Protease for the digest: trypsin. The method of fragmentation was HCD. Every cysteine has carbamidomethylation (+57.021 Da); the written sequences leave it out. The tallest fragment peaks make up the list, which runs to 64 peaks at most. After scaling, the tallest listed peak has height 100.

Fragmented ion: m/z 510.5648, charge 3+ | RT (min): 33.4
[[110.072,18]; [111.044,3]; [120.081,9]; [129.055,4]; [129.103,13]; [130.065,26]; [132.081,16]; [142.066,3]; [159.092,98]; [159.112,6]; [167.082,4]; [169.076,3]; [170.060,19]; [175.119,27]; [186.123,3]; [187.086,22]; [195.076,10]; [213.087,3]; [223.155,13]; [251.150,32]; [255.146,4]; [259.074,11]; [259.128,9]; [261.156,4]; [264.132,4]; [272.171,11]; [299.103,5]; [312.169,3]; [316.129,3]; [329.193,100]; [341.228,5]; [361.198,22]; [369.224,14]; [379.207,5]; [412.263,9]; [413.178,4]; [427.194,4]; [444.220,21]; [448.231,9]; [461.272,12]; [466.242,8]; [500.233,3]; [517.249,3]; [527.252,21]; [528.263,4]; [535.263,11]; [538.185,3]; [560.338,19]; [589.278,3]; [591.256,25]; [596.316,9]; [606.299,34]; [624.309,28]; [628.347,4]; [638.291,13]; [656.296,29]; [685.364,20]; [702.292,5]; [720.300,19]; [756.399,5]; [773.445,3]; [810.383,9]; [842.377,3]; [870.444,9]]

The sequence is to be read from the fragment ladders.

A precursor at m/z 510.5648 with charge 3+ means a neutral mass of 1528.673 Da.

y-ion series, C-terminus onward, starting at 19.018 (water plus a proton):
y1 175.119: +156.101 = R
y2 272.171: +97.052 = P
y3 329.193: +57.022 = G
y4 444.220: +115.027 = D
y5 591.256: +147.036 = M(+15.99)
y6 720.300: +129.044 = E
End of the y ladder to MH+: 809.38 = unidentified residues

b ions: N-terminus first, starting mass one proton (1.007):
b2 251.150: +250.143 = a gap that may be H + L/I (this step gives no order)
b3 379.207: +128.057 = Q
b4 466.242: +87.035 = S
b6 624.309: +158.067 = a gap that may be A + S, or G + T (this step gives no order)
b7 810.383: +186.074 = W

So far the sequence reads [250.143]QS[158.067]WEM(+15.99)DGPR, with masses in place of the unread parts.

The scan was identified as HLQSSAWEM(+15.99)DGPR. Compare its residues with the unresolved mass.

250.143 = HL (calculated 250.143)
158.067 = SA (calculated 158.069)
Its calculated mass is 1528.673 Da, and the precursor gives 1528.673.

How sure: very high
Labelled peaks: immonium H (110.072), immonium W (159.092), y1 (175.119), a2 (223.155), b2 (251.150), y2-NH3 (255.146), y2 (272.171), y3-NH3 (312.169), WE internal (316.129), y3 (329.193), b3-H2O (361.198), b3 (379.207), y4-NH3 (427.194), y4 (444.220), b4-H2O (448.231), b4 (466.242), b5-H2O (535.263), y5 (591.256), a6 (596.316), b6-H2O (606.299), b6 (624.309), y6-CH4SO (656.296), y6-H2O (702.292), y6 (720.300), b7 (810.383), y7-CH4SO (842.377)